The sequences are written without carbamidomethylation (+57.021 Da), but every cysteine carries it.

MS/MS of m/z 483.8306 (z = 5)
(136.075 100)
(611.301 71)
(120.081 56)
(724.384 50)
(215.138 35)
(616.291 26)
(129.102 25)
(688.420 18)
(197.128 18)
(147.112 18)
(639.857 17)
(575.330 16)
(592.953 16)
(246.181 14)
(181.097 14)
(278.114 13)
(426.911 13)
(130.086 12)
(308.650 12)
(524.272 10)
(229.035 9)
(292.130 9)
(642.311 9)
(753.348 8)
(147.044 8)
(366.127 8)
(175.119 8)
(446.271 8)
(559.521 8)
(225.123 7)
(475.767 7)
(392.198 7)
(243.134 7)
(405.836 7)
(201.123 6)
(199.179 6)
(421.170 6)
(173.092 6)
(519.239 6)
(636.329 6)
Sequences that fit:
1) YQEAFFDKDYINKHPGDAEK 90%
Mods: none; Chemical formula: C110H155N27O35; Precursor error: -0.5 ppm; Matched intensity: 42%; Bond coverage: 7 of 19; Protein match: Dedicator of cytokinesis protein 3 (DOCK3, Q8IZD9); Taxon: Homo sapiens; Measured neutral mass: 2414.117 Da; Residues the ladder does not order: Y1-Q2, A4-F5, F6-K13, G16-E19
Peak assignments:
| m/z | ion |
|---|---|
| 120.081 | Imm-F |
| 129.102 | y1-H2O |
| 130.086 | y1-NH3 |
| 136.075 | Imm-Y |
| 147.112 | y1 |
| 292.130 | b2 |
| 308.650 | y6^2+ |
| 421.170 | b3 |
| 519.239 | y5 |
| 592.953 | y15^3+ |
| 616.291 | y6 |
| 753.348 | y7 |

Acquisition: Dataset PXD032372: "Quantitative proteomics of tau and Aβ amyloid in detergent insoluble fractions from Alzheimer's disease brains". Taxonomy: Homo sapiens. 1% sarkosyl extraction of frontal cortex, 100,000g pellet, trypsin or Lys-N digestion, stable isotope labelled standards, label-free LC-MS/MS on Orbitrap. Recorded for this sample: material: frontal cortex; clinical group: Alzheimer's disease. Enzyme: trypsin. How were the spectra acquired? On Orbitrap Eclipse, using HCD.